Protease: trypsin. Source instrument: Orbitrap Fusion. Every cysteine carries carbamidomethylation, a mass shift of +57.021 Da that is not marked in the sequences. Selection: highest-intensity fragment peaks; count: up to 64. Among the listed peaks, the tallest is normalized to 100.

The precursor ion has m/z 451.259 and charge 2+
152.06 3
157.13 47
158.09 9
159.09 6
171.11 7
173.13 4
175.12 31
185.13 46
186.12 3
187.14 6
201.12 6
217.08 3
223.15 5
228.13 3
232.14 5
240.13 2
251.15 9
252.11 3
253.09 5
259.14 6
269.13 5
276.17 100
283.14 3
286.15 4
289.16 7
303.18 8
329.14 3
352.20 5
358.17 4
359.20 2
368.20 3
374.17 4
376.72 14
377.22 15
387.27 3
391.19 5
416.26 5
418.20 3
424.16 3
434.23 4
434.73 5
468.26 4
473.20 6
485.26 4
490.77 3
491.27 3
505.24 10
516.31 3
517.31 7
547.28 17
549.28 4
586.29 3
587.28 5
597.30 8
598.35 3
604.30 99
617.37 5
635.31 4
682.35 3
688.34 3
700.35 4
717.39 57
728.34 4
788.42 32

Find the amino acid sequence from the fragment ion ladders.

Precursor (2+) at m/z 451.259: neutral mass 900.503 Da.

y series from the C-terminal end, starting value H2O + H+ (19.018):
y1 175.12: +156.10 = R
y2 276.17: +101.05 = T
y3 391.19: +115.02 = D
y ion 547.28: +156.09 = a gap (could be R, or G + V, in either order)
y ion 604.30: +57.02 = G
y ion 717.39: +113.09 = L/I
y ion 788.42: +71.03 = A
Last y ion to whole peptide (MH+): 113.09 = L/I

Combined: LALG[156.09 Da]DTR. These steps give only the mass of each gap. I and L are not distinguished.

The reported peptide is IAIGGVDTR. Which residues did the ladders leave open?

The gap of 156.09 is GV, calculated 156.090.
Calculated mass 900.503 Da; observed 900.503 Da.

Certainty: 0.99
Assigned peaks: 276.17 is y2; 604.30 is y6; 717.39 is y7; 157.13 is a2; 185.13 is b2; 788.42 is y8; 175.12 is y1; 547.28 is y5; 158.09 is y1-NH3; 171.11 is int(IG); 259.14 is y2-NH3; 391.19 is y3; 587.28 is y6-NH3; 374.17 is y3-NH3; 329.14 is int(GGVD); 217.08 is int(DT); 228.13 is int(IGG)